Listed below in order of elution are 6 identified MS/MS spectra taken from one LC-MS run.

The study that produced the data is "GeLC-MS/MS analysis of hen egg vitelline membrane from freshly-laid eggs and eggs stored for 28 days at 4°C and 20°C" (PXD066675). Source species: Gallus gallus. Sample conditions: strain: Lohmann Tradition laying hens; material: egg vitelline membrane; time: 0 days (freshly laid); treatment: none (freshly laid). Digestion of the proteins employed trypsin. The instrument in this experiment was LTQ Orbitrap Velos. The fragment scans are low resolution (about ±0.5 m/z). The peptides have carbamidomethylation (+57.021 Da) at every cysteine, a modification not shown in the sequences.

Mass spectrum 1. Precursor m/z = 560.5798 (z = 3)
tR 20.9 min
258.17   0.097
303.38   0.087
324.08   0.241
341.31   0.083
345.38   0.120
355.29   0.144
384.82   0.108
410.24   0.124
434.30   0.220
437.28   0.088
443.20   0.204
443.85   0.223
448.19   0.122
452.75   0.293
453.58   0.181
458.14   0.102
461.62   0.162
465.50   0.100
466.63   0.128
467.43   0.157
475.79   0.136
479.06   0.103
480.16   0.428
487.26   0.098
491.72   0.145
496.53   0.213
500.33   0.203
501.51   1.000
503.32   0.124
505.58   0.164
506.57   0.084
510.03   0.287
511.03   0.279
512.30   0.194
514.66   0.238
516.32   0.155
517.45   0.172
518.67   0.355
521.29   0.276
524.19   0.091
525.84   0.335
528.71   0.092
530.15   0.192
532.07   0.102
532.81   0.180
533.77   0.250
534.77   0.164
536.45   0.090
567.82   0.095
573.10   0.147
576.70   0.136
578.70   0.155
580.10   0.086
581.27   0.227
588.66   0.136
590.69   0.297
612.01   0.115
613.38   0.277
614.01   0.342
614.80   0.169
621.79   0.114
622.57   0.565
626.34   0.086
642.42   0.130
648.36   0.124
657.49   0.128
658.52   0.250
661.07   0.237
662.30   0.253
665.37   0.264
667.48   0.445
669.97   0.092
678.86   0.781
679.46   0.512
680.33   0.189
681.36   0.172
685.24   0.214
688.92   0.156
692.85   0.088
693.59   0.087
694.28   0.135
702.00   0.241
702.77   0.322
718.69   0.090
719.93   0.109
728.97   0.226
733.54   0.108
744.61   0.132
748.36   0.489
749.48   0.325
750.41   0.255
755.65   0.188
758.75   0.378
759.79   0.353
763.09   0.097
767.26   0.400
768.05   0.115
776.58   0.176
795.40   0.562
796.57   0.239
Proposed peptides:
- RYCLSDHSCPGAEK	near certain, 99%
What each peak is:
* 480.16 = b(3)
* 667.48 = b(11)++
* 702.77 = b(12)++
* 748.36 = y(7)
* 767.26 = b(13)++
* 795.40 = b(6)
* 796.57 = b(6) isotope

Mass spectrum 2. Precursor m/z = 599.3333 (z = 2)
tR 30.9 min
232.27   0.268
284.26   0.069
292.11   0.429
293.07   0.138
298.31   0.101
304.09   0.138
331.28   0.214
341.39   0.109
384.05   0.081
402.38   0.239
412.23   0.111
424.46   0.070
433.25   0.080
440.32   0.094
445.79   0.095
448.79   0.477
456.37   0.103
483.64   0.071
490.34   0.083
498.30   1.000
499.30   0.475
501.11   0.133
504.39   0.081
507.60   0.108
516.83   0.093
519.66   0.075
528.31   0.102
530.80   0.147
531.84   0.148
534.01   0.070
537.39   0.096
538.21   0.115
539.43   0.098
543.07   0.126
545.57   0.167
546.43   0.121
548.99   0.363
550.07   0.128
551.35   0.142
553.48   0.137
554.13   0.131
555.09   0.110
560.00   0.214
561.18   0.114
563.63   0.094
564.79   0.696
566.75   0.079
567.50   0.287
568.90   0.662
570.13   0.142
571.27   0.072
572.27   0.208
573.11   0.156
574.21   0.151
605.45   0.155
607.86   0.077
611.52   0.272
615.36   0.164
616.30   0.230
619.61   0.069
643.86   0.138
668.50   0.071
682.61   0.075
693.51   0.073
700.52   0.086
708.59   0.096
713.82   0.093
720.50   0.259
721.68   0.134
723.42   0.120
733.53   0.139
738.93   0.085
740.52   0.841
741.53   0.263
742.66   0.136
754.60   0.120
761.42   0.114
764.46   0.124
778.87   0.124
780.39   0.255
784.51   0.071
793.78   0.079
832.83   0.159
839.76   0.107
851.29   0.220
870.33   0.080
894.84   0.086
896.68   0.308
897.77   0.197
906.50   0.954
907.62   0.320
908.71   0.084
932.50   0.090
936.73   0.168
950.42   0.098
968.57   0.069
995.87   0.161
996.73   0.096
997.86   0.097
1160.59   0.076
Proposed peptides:
- TTVGVELHVSR	near certain, 99%
What each peak is:
* 284.26 = b(3)-H2O
* 341.39 = b(4)-H2O
* 448.79 = y(8)++
* 498.30 = y(4) or y(9)++
* 548.99 = y(10)++
* 611.52 = y(5)
* 682.61 = b(7)-H2O
* 700.52 = b(7)
* 740.52 = y(6)
* 741.53 = y(6) isotope
* 839.76 = y(7)
* 896.68 = y(8)
* 897.77 = y(8) isotope
* 936.73 = b(9)

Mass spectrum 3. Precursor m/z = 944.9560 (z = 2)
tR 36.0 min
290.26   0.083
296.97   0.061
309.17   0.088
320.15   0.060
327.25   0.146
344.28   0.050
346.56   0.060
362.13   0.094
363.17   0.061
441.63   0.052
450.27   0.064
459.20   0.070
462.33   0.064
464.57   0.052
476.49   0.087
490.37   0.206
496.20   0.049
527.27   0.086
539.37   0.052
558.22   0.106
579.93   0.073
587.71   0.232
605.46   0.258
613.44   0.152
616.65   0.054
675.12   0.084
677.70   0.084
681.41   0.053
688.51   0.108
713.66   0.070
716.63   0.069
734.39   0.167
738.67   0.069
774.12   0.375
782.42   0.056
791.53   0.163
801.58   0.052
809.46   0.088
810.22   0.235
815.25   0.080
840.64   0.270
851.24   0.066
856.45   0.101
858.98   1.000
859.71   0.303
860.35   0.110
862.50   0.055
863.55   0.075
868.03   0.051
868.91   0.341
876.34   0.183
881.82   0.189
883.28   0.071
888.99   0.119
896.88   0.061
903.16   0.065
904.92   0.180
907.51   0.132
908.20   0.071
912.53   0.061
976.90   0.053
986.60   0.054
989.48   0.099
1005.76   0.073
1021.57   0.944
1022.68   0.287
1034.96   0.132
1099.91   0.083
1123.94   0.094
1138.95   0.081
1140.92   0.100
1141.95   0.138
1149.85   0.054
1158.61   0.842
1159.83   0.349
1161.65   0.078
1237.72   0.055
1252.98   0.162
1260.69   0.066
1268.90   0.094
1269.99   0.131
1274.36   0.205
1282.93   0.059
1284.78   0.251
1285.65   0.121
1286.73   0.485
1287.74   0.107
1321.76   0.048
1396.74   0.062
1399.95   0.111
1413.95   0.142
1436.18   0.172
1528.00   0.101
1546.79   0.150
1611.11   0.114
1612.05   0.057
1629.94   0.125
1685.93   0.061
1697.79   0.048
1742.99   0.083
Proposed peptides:
- GDVAFIQHSTVEENTGGK	near certain, 99%
What each peak is:
* 344.28 = y(4)-H2O
* 462.33 = a(5)
* 476.49 = y(5)
* 490.37 = b(5)
* 579.93 = y(11)++
* 605.46 = y(6)
* 734.39 = y(7)
* 774.12 = y(14)++
* 809.46 = y(15)++
* 840.64 = a(8)
* 858.98 = y(16)++
* 1021.57 = y(10)
* 1022.68 = y(10) isotope
* 1158.61 = y(11)
* 1284.78 = b(12)
* 1285.65 = b(12) isotope
* 1286.73 = y(12)
* 1287.74 = y(12) isotope
* 1396.74 = b(13)-NH3
* 1546.79 = y(14)
* 1685.93 = b(16)
* 1742.99 = b(17)

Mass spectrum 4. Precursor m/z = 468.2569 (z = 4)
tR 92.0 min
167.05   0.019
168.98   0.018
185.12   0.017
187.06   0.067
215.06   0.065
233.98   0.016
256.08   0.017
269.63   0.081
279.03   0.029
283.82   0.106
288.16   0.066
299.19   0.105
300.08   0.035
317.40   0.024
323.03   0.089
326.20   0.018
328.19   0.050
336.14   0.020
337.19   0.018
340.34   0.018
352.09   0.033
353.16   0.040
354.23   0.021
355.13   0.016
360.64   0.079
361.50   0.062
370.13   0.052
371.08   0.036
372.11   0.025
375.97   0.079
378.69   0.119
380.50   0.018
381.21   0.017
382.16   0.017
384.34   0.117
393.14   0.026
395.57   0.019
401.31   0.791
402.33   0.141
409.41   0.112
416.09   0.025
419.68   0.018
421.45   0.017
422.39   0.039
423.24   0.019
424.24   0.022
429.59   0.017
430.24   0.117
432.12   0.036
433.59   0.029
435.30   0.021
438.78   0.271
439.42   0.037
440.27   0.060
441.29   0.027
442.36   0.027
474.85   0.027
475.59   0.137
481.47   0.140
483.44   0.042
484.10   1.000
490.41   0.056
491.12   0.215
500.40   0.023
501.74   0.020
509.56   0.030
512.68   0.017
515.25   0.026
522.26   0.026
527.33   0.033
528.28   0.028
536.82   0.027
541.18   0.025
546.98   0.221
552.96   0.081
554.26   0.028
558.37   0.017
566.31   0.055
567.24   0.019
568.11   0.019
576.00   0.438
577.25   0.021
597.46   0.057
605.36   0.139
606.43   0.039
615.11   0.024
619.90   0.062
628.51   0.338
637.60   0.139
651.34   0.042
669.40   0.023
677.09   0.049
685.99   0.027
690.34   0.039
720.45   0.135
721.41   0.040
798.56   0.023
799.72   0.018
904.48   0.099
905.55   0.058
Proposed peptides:
- TLINYDPSPASNPVIIR	near certain, 99%
What each peak is:
* 215.06 = b(2)
* 288.16 = y(2)
* 299.19 = y(5)++
* 328.19 = b(3)
* 384.34 = y(3)-NH3
* 401.31 = y(3)
* 402.33 = y(3) isotope
* 409.41 = b(7)++
* 435.30 = y(8)++
* 442.36 = b(4)
* 484.10 = y(9)++
* 500.40 = y(4)
* 576.00 = y(11)++
* 597.46 = y(5)
* 605.36 = b(5)
* 606.43 = b(5) isotope
* 628.51 = b(12)-H2O++
* 637.60 = b(12)++
* 720.45 = b(6)
* 721.41 = b(6) isotope
* 798.56 = y(7)
* 904.48 = b(8)
* 905.55 = b(8) isotope

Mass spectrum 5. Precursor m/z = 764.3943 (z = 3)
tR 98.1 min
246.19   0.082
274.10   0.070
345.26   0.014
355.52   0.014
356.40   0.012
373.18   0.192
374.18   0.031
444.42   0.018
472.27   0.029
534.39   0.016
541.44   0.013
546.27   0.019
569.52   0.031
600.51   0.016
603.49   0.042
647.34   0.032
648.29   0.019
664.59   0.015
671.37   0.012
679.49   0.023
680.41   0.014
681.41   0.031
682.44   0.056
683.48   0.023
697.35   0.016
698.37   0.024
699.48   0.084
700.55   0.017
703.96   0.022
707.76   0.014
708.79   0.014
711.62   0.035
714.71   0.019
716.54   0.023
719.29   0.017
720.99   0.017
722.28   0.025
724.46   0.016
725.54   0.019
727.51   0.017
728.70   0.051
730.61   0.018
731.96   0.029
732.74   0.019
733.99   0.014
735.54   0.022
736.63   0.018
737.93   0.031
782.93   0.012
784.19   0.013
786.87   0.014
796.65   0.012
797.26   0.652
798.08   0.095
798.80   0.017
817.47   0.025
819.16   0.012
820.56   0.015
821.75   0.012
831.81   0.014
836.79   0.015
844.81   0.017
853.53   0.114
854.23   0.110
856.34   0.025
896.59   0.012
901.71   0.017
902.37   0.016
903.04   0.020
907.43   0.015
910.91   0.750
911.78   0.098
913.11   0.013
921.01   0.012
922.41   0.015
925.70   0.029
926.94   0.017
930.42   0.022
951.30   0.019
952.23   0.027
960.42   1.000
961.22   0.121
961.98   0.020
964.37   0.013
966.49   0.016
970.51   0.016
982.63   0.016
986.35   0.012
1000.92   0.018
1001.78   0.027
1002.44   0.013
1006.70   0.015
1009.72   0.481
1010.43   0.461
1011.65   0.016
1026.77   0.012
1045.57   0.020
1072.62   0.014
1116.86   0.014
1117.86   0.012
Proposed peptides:
- CLVVNLPSDSSLSVTWTREK	near certain, 99%
What each peak is:
* 246.19 = a(2)
* 274.10 = b(2)
* 373.18 = b(3)
* 374.18 = b(3) isotope
* 472.27 = b(4)
* 647.34 = y(11)++
* 681.41 = b(6)-H2O
* 682.44 = b(6)-NH3
* 683.48 = b(6)-NH3 isotope
* 699.48 = b(6)
* 700.55 = b(6) isotope
* 797.26 = y(14)++
* 853.53 = y(15)++
* 910.91 = y(16)++
* 930.42 = b(17)++
* 960.42 = y(17)++
* 1009.72 = y(18)++

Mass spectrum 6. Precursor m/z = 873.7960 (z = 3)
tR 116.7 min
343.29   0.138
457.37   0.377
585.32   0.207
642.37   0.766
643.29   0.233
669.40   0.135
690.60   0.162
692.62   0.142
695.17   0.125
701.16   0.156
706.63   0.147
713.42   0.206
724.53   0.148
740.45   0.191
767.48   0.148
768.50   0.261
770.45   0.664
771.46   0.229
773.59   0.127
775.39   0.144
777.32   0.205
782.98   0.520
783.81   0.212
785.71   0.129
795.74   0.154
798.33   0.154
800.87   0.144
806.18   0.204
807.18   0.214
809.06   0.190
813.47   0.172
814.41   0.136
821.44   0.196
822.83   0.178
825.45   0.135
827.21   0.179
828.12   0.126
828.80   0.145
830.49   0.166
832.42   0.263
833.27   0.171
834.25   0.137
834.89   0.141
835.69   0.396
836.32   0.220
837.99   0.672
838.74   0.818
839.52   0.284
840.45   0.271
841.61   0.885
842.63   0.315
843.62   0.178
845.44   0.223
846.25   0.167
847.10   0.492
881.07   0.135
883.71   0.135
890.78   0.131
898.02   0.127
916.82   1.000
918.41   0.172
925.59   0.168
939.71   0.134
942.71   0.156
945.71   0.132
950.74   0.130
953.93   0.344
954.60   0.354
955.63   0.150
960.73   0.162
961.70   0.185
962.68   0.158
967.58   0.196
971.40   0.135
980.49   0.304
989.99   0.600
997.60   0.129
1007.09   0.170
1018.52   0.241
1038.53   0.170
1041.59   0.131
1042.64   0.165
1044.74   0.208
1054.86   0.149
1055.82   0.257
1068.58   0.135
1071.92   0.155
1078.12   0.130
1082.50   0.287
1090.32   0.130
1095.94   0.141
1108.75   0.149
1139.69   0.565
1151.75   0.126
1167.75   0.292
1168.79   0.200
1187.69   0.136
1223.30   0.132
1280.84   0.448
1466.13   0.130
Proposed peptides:
- AGLGPEEVSEVVLGQVLTAGAGQNPAR	near certain, 99%
What each peak is:
* 343.29 = y(3)
* 457.37 = y(4)
* 585.32 = y(5)
* 642.37 = y(6)
* 643.29 = y(6) isotope
* 669.40 = b(14)++
* 713.42 = y(7)
* 770.45 = y(8)
* 771.46 = y(8) isotope
* 782.98 = b(16)++
* 841.61 = y(9)
* 842.63 = y(9) isotope
* 890.78 = y(18)++
* 916.82 = b(19)-H2O++
* 942.71 = y(10)
* 953.93 = b(20)++
* 989.99 = b(21)++
* 1055.82 = y(11)
* 1068.58 = b(11)
* 1082.50 = b(23)++
* 1167.75 = b(12)
* 1168.79 = b(12) isotope
* 1187.69 = b(25)++
* 1223.30 = b(26)++
* 1280.84 = b(13)